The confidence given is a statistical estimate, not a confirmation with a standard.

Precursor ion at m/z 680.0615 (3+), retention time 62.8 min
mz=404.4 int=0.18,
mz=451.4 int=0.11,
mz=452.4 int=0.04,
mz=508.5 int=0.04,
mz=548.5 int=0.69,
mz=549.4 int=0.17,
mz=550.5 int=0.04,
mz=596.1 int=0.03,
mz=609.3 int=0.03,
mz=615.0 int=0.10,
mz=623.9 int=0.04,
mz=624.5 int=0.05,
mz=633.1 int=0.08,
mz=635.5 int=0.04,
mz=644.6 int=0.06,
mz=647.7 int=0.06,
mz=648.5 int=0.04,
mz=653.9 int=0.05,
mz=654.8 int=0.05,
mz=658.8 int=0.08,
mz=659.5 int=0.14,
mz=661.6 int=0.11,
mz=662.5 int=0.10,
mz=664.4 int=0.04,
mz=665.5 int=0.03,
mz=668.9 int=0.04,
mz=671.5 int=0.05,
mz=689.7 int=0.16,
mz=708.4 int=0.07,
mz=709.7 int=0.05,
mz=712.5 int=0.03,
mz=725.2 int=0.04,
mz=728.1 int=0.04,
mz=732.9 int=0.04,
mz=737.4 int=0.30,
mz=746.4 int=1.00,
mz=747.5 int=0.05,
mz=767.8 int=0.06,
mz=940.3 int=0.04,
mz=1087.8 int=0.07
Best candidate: [TMTpro]-VPSEQSSGTSLLPK[TMTpro], probable
Calculated monoisotopic mass: 2037.1603 Da
Mass error: +1.2 ppm
Explained intensity: 66%
Bonds covered: 5 of 13
Source protein: S100P-binding protein (S100PBP, Q96BU1)
Residues: 6-19
Species: Homo sapiens
Order not shown by the fragments: P2-S10
What each peak is: b12++ = 746.4 | y2+ = 548.5 | b12-H2O++ or b12-NH3++ = 737.4 | b1+ = 404.4 | y2+ M+1 = 549.4 | b11++ = 689.7 | y3+ = 661.6 | y1+ = 451.4 | b10++ = 633.1 | y3-NH3+ = 644.6 | y1+ M+1 = 452.4

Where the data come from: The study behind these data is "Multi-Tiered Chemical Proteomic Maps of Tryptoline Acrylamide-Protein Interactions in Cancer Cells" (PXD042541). The sample material stems from Homo sapiens. Experimental condition: strain: Ramos; material: cells. The protease used was trypsin. Fragmentation mode: CID. Fragment masses are of low resolution, good to about 0.5 m/z.